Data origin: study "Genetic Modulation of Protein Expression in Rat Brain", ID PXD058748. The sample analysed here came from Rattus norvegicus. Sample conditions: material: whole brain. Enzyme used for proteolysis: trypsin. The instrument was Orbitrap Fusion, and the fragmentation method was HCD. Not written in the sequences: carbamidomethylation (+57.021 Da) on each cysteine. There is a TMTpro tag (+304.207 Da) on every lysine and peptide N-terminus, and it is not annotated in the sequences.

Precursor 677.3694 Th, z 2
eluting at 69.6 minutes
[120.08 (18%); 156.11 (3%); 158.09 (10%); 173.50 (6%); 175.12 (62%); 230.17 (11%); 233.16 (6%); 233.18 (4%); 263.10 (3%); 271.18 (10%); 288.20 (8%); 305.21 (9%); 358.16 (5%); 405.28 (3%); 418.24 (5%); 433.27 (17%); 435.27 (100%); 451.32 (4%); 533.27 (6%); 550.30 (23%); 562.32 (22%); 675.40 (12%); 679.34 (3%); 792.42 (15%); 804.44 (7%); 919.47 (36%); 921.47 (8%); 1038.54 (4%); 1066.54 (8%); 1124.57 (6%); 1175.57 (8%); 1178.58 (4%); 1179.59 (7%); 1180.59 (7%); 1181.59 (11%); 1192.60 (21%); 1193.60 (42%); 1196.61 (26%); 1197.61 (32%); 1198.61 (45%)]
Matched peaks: immonium F at 120.08; y(1)-NH3 at 158.09; y(1) at 175.12; int(DF) at 263.10; y(2)-NH3 at 271.18; y(2) at 288.20; whole tag at 305.21; int(LED) at 358.16; a(1) at 405.28; y(3)-NH3 at 418.24; b(1) at 433.27; y(3) at 435.27; y(4)-NH3 at 533.27; y(4) at 550.30; b(2) at 562.32; b(3) at 675.40; y(5) at 679.34; y(6) at 792.42; b(4) at 804.44; b(5) at 919.47; y(7) at 921.47; a(6) at 1038.54; b(6) at 1066.54
Best match: QELEDFLR - 0.99
PTMs: only the fixed ones
Elemental formula: C54[13C]7H97N13[15N]2O19
Monoisotopic mass: 1352.7261 Da
Error: -1.3 ppm
Share of listed intensity explained: 62%
Backbone bonds with an ion: 7 of 7
Neutral mass: 1352.724 Da